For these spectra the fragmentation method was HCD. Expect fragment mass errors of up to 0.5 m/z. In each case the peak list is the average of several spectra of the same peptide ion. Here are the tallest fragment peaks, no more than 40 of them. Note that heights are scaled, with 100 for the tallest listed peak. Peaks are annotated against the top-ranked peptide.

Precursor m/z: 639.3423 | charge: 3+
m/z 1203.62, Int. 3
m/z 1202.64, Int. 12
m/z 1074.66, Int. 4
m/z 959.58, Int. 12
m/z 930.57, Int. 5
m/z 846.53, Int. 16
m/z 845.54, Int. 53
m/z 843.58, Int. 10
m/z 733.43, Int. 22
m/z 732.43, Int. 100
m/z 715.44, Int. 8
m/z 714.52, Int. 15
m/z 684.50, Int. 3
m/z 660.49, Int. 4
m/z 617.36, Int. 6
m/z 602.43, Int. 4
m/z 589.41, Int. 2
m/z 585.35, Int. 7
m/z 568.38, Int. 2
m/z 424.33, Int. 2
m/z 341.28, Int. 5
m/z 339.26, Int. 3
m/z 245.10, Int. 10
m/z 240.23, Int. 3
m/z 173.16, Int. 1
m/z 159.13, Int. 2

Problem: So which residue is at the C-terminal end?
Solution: K, that is, lysine.

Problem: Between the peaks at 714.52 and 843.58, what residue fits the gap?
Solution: The residue mass of glutamate (E) is 129.04, which matches the gap of 129.06.

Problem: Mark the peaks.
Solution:
| m/z | ion |
|---|---|
| 714.52 | y6 |
| 843.58 | y7 +E |
| 341.28 | b3 +RPS |
| 245.10 | b4++ +F |
| 617.36 | b5 +E |
| 732.43 | b6 +D |
| 845.54 | b7 +I |
| 1202.64 | b10 +IDE |
| 930.57 | a8 |
| 733.43 | b6 M+1 |
| 846.53 | b7 M+1 |
| 1203.62 | b10 M+1 |

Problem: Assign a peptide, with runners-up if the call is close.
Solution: RPSFEDIIDELNIVQK (high, 99%)